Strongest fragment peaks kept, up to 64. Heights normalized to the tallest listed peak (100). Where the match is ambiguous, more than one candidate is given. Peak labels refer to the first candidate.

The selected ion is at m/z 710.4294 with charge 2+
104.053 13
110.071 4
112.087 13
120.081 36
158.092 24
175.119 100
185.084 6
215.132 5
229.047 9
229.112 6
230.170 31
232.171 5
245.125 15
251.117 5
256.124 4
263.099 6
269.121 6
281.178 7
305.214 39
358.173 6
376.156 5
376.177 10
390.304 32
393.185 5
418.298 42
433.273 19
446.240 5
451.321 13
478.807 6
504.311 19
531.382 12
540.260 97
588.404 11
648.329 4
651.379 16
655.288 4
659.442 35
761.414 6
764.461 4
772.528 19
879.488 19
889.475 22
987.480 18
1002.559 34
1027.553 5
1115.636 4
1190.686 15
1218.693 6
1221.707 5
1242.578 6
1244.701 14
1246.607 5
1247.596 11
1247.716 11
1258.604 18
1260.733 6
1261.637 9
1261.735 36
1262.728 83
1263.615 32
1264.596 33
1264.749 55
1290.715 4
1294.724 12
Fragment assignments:
imm(R-NH3): 112.09
y1-NH3: 158.09
y1: 175.12
whole tag: 305.21
y3-NH3: 358.17
a1: 390.30
b1: 418.30
y4: 446.24
b2: 531.38
b3: 588.40
y6: 648.33
b4: 659.44
y7: 761.41
b5: 772.53
y9: 889.48
y10: 1002.56
Rank 1: (tmtpro)-LLGAITTAAER (99%)
Mods: a TMTpro tag on the N-terminus
Mass error: +1.7 ppm
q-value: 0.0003
Measured neutral mass: 1418.844 Da
Order taken from the database: A8-E10

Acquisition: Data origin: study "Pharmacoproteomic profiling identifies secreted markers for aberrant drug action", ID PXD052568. The analysed material came from Homo sapiens. Conditions of this sample: strain: HepaRG. Protein cleavage by trypsin.